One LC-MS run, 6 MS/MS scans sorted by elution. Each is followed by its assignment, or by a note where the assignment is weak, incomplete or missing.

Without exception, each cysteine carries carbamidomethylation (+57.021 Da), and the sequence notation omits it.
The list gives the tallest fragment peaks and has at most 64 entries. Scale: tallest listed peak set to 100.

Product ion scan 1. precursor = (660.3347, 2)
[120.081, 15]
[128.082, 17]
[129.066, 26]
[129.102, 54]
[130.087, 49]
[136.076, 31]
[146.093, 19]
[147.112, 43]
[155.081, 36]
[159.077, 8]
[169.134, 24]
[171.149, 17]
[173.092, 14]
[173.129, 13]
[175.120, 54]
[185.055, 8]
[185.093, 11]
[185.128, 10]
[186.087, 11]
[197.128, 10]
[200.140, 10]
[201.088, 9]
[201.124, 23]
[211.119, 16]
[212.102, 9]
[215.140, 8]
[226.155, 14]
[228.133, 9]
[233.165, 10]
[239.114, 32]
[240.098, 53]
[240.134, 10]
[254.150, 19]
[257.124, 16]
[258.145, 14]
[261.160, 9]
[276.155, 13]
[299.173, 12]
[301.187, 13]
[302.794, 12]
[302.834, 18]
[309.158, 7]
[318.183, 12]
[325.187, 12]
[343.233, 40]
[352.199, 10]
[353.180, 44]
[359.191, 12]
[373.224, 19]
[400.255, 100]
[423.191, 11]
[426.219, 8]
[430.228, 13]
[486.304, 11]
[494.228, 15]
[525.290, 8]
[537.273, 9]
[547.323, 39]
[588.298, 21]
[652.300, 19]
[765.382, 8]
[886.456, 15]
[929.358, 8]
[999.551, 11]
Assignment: QQLANISAAM(+15.99)EK (confident, 99%)
What each peak is: y1 at 147.112, y2 at 276.155, y3 at 423.191, y4 at 494.228, y6 at 652.300, y7 at 765.382, b2 at 257.124, y1-H2O at 129.102, y1-NH3 at 130.087, y2-H2O at 258.145, y3-CH4SO at 359.191, y4-CH4SO at 430.228, y6-CH4SO at 588.298, y10-CH4SO at 999.551, b2-H2O at 239.114, b2-NH3 at 240.098, b3-H2O at 352.199, b3-NH3 at 353.180, b5-H2O at 537.273, int(LAN) at 299.173

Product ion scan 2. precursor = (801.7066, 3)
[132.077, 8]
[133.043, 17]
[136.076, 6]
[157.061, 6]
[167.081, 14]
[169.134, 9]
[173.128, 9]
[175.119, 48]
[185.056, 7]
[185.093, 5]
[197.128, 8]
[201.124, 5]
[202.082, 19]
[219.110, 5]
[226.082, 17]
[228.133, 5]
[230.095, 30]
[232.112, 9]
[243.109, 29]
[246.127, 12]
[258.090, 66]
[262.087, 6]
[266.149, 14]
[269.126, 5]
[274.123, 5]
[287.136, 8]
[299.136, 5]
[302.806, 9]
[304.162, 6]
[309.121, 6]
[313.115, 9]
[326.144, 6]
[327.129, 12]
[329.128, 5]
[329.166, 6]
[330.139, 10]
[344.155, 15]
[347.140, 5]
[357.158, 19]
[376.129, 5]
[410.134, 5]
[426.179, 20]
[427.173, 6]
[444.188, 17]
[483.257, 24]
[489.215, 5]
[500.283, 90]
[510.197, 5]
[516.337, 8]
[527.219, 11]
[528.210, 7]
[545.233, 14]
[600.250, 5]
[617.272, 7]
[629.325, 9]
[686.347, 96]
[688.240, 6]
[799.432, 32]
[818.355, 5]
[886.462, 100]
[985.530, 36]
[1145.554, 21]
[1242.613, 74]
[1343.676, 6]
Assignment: SNQNTCINQTPCVSLGEPVER (confident, 99%)
What each peak is: y1 at 175.119, y2 at 304.162, y4 at 500.283, y5 at 629.325, y6 at 686.347, y7 at 799.432, y8 at 886.462, y9 at 985.530, y10 at 1145.554, y11 at 1242.613, b2 at 202.082, b3 at 330.139, b4 at 444.188, b5 at 545.233, b7 at 818.355, y2-NH3 at 287.136, y4-NH3 at 483.257, b2-NH3 at 185.056, b3-NH3 at 313.115, b5-H2O at 527.219, b5-NH3 at 528.210, b6-NH3 at 688.240, int(PV-CO) at 169.134, int(SL-CO) at 173.128, int(PV) at 197.128, int(SL) at 201.124, int(IN) at 228.133, int(PC-CO) at 230.095, int(NQ) at 243.109, int(CI-CO) at 246.127, int(PC) at 258.090, int(TC) at 262.087, int(CI) at 274.123, int(QNT-H2O) at 326.144, int(CVS-H2O) at 329.128, int(QNT) at 344.155, int(CVS) at 347.140, int(PCV) at 357.158, int(NTC) at 376.129, int(NTCI) at 489.215, Imm-C(cam) at 133.043

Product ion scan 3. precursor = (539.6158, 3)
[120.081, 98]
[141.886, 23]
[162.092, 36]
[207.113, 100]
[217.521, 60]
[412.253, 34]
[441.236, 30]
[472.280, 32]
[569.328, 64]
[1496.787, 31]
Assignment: SFSELFLSHPPLDK (tentative, 60%)
What each peak is: y4 at 472.280, y5 at 569.328, a2 at 207.113, Imm-F at 120.081

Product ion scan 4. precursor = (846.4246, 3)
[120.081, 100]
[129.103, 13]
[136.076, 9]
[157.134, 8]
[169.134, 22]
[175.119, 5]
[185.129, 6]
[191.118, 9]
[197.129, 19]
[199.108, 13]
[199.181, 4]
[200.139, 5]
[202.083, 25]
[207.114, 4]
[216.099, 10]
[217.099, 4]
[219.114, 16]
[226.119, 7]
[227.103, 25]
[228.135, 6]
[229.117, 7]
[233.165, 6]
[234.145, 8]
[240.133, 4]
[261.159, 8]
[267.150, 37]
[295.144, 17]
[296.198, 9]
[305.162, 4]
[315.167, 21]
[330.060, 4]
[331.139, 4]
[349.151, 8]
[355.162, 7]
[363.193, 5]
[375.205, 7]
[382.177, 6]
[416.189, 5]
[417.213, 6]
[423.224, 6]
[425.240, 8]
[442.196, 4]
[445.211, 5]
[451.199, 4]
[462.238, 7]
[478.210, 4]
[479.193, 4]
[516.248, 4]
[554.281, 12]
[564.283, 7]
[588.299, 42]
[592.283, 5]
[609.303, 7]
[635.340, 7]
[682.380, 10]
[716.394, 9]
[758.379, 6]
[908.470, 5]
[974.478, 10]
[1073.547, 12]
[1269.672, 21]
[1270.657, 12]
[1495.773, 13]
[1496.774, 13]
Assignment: FFSNLFASQPEPVVEEKPQESK (confident, 99%)
What each peak is: y2 at 234.145, y3 at 363.193, y5 at 588.299, y6 at 716.394, y7++ at 423.224, y8 at 974.478, y9 at 1073.547, y11 at 1269.672, y11++ at 635.340, y13 at 1495.773, b2 at 295.144, b3 at 382.177, b5 at 609.303, y1-H2O at 129.103, b4-H2O at 478.210, b4-NH3 at 479.193, b5-NH3 at 592.283, a2 at 267.150, int(PV-CO) at 169.134, int(FA-CO) at 191.118, int(PV) at 197.129, int(PE-CO) at 199.108, int(NL-CO) at 200.139, int(SN) at 202.083, int(SQ) at 216.099, int(FA) at 219.114, int(QP) at 226.119, int(PE) at 227.103, int(NL) at 228.135, int(VE) at 229.117, int(LF-CO) at 233.165, int(LF) at 261.159, int(PVV) at 296.198, int(SNL) at 315.167, int(FSN-H2O) at 331.139, int(FSN) at 349.151, int(QPE) at 355.162, int(NLF) at 375.205, int(EPVV) at 425.240, int(SQPE) at 442.196, int(FSNL) at 462.238, int(PVVEE) at 554.281, int(PVVEEK) at 682.380, Imm-F at 120.081, y13 isotope at 1496.774

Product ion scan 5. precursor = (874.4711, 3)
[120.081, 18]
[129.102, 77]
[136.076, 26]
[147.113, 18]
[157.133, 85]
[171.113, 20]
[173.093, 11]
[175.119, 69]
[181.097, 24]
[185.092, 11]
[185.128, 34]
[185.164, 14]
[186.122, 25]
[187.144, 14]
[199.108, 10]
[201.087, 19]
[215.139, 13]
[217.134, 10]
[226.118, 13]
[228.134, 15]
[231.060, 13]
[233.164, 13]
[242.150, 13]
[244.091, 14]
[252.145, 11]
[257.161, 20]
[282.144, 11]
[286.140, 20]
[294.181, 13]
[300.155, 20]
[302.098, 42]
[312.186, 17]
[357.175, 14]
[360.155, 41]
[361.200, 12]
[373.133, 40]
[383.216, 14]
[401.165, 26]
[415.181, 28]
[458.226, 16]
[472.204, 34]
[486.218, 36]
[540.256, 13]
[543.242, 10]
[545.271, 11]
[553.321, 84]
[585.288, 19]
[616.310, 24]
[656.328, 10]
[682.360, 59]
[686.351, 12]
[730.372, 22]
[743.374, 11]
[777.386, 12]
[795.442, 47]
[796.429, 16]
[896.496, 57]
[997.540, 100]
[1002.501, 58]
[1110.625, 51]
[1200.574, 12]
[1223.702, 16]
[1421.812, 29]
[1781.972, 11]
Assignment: AIDDAVAGKPFDPTLLTTLEGLAHR (confident, 99%)
What each peak is: y1 at 175.119, y3 at 383.216, y5 at 553.321, y6 at 682.360, y7 at 795.442, y8 at 896.496, y9 at 997.540, y10 at 1110.625, y11 at 1223.702, y13 at 1421.812, b2 at 185.128, b3 at 300.155, b4 at 415.181, b5 at 486.218, b6 at 585.288, b7 at 656.328, b3-H2O at 282.144, a2 at 157.133, a5 at 458.226, int(AV) at 171.113, int(PT-H2O) at 181.097, int(GK) at 186.122, int(TL-CO) at 187.144, int(PT) at 199.108, int(TL) at 215.139, int(VAG) at 228.134, int(DD) at 231.060, int(AVA) at 242.150, int(AGK) at 257.161, int(DAV) at 286.140, int(DDA) at 302.098, int(DAVA) at 357.175, int(PFD) at 360.155, int(DDAV) at 401.165, Imm-F at 120.081

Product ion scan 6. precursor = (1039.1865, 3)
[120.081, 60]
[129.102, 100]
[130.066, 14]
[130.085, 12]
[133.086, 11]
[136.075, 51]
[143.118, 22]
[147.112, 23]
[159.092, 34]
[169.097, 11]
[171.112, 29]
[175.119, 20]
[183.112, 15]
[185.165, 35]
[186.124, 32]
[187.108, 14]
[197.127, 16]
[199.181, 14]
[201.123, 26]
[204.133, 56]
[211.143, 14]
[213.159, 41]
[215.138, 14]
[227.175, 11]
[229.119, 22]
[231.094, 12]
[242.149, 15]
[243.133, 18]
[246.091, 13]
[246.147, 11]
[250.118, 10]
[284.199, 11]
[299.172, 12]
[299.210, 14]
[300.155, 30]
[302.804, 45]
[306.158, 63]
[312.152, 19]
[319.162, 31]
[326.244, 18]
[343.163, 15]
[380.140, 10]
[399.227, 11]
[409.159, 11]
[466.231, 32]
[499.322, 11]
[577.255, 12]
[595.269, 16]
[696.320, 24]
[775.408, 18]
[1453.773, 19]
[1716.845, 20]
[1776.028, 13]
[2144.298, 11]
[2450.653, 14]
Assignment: KGIEVLLLSDRIDEWMMNYLTEFDGK (fairly confident, 90%)
What each peak is: y1 at 147.112, y2 at 204.133, y3 at 319.162, y4 at 466.231, y5 at 595.269, y6 at 696.320, b2 at 186.124, b3 at 299.210, y1-H2O at 129.102, y1-NH3 at 130.085, y2-NH3 at 187.108, y5-H2O at 577.255, b2-NH3 at 169.097, int(GIE) at 300.155, int(VLL) at 326.244, int(GIEV) at 399.227, Imm-F at 120.081, Imm-Y at 136.075, Imm-W at 159.092

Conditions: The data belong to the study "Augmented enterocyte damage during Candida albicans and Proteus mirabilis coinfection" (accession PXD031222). Organisms in this study: Candida albicans and Proteus mirabilis HI4320. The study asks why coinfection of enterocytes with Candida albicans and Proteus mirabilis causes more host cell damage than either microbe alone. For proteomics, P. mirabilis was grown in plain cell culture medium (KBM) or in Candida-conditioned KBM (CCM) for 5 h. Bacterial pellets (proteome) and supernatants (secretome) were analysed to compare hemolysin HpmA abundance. Sample details: strain: HI4320; medium: KBM cell culture medium; treatment: none (unconditioned medium); time: 5 h. Digestion of the proteins employed trypsin. The peptides were measured on Q Exactive HF.